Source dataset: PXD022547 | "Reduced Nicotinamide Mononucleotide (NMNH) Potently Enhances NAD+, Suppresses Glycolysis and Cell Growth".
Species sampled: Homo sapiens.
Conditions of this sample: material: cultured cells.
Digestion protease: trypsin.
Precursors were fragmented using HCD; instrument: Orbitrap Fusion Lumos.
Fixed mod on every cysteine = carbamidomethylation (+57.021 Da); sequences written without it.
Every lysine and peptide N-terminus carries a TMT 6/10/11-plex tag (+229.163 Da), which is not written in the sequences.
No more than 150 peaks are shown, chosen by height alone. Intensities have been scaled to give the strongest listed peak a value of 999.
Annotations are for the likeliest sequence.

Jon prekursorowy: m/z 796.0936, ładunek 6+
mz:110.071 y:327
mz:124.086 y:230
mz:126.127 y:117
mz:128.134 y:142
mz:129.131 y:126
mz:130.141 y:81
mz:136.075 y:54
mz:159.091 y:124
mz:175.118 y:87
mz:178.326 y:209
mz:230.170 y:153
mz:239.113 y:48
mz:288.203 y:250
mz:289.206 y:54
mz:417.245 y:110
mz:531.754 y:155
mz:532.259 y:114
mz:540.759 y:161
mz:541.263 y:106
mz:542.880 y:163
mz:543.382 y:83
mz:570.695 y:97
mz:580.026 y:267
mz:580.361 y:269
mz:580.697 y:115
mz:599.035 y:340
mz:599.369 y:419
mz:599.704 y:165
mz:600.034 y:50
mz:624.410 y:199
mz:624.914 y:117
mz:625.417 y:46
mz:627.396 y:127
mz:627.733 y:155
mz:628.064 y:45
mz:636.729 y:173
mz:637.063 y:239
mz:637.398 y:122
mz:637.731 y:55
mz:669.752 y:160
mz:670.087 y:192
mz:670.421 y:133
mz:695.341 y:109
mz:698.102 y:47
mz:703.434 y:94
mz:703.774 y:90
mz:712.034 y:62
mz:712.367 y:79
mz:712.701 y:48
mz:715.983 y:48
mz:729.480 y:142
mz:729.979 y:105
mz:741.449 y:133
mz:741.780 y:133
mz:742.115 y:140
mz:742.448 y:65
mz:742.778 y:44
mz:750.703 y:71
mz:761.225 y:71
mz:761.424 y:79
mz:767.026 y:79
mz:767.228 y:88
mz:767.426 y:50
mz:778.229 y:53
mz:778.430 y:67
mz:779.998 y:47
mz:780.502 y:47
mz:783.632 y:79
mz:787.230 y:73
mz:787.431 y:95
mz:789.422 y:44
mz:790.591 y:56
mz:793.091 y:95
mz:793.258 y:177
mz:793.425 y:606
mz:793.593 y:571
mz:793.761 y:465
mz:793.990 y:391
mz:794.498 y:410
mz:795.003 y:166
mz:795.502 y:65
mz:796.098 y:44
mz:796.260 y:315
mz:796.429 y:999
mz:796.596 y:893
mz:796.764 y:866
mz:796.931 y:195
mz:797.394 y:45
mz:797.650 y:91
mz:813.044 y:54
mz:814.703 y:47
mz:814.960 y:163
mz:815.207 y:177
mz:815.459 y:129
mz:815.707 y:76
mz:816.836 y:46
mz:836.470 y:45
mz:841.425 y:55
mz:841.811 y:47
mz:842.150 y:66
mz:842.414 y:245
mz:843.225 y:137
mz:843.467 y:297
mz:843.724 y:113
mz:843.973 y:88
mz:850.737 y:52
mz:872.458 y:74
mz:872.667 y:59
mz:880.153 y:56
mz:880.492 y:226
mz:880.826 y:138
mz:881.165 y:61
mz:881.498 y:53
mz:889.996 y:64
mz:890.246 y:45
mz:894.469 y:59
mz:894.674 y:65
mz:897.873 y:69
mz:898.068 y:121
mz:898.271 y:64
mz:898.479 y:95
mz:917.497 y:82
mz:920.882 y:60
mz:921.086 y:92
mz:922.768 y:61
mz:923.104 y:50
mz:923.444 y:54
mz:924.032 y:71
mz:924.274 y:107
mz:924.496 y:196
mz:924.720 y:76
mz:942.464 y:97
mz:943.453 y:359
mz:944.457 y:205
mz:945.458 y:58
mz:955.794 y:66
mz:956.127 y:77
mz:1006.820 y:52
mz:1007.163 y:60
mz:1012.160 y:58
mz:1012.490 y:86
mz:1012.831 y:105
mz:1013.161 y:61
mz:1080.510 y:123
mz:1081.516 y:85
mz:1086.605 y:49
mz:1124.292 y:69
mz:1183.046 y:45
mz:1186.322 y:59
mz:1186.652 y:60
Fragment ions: 175.118 [y1 +R]; 288.203 [y2 +L]; 417.245 [y3 +E]; 695.341 [y5 +YN(deam)]; 842.414 [y6 +F]; 943.453 [y7 +T]; 1080.510 [y8 +H]; 540.759 [y8^2+]; 712.034 [y14^3+]; 850.737 [y17^3+ +WDD]; 542.880 [b6^2+]; 624.410 [b7^2+ +Y]; 729.480 [b9^2+ +PI]; 793.990 [b10^2+ +E]; 669.752 [b14^3+]; 703.434 [b15^3+ +T]; 741.449 [b16^3+ +N]; 841.811 [b18^3+ +WD]; 880.153 [b19^3+ +D]; 531.754 [y8-H2O^2+]; 793.091 [prec-H2O^6+]; 793.258 [prec-NH3^6+]; 796.098 [prec^6+]; 110.071 [Imm-H]; 136.075 [Imm-Y]; 159.091 [Imm-W]; 230.170 [intact tag]; 126.127 [reporter ion]; 128.134 [reporter ion]; 129.131 [reporter ion]; 130.141 [reporter ion]; 289.206 [y2 isotope]; 532.259 [y8-H2O^2+ isotope]; 541.263 [y8^2+ isotope]; 543.382 [b6^2+ isotope]; 624.914 [b7^2+ isotope]; 625.417 [b7^2+ 2nd isotope]; 670.087 [b14^3+ isotope]; 670.421 [b14^3+ 2nd isotope]; 703.774 [b15^3+ isotope]; 712.367 [y14^3+ isotope]; 712.701 [y14^3+ 2nd isotope]; 729.979 [b9^2+ isotope]; 741.780 [b16^3+ isotope]; 742.115 [b16^3+ 2nd isotope]; 742.448 [b16^3+ 3rd isotope]; 793.425 [prec-NH3^6+ isotope]; 793.593 [prec-NH3^6+ 2nd isotope]; 793.761 [prec-NH3^6+ 3rd isotope]; 794.498 [b10^2+ isotope]; 795.003 [b10^2+ 2nd isotope]; 795.502 [b10^2+ 3rd isotope]; 842.150 [b18^3+ isotope]; 944.457 [y7 isotope]; 945.458 [y7 2nd isotope]; 1081.516 [y8 isotope]
Top hit: GILTLKYPIEHGIITNWDDMEKIWHHTFYN(deam)ELR - 98%
Molecular formula: C214[13C]12H339N50[15N]3O58S; Theoretical neutral mass: 4770.5241 Da; Error: -1.3 ppm; Share of listed intensity explained: 42%; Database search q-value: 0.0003; Observed mass: 4770.518 Da